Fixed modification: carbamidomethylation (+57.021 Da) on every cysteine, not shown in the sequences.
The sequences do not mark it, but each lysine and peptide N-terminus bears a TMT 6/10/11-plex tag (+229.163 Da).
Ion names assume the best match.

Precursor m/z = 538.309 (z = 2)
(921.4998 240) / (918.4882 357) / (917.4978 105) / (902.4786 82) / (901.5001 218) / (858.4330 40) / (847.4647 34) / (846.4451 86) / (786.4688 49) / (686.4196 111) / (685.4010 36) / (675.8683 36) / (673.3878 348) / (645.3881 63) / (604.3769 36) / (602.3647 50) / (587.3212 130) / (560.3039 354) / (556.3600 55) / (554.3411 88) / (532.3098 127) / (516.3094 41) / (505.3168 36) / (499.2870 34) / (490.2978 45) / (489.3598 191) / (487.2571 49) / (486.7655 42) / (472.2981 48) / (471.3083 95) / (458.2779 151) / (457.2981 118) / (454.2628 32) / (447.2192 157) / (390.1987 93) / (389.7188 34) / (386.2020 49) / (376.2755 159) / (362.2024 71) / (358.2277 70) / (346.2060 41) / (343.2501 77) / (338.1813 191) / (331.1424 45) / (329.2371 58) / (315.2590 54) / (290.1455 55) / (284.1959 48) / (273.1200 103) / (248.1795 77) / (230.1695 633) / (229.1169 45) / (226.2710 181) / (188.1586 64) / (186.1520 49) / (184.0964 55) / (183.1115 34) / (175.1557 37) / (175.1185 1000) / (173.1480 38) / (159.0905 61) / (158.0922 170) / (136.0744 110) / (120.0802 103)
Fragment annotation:
  175.1185 y1
  230.1695 tag ion
  560.3039 b3
  673.3878 b4
  901.5001 b6
  158.0922 y1-17
  447.2192 b2
  532.3098 a3
  686.4196 y6
  273.1200 y2-17
  390.1987 b1
  362.2024 a1
  645.3881 a4
  290.1455 y2
  786.4688 b5
  386.2020 y3-17
  284.1959 GLL internal
  516.3094 y4
  499.2870 y4-17
Peptide call: CGLLLDR (prob. 0.99)
Elemental formula: C43[13C]4H83N12[15N]O13S; Explained intensity: 50%; Backbone bonds with an ion: 6 of 6; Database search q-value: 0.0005; Protein match: Alanine--tRNA ligase, mitochondrial (AARS2, Q5JTZ9); Protein positions: 555-561; Organism: Homo sapiens; Residues whose order the peaks leave open: none

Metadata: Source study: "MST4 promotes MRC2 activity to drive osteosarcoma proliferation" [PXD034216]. Material from Homo sapiens was analysed. Sample details: strain: SaOS-2; material: osteosarcoma cells; tmt mix: MST4 overexpression and empty vector control, three replicates each. The digesting enzyme was trypsin. Instrument = Orbitrap Fusion; fragmentation = HCD.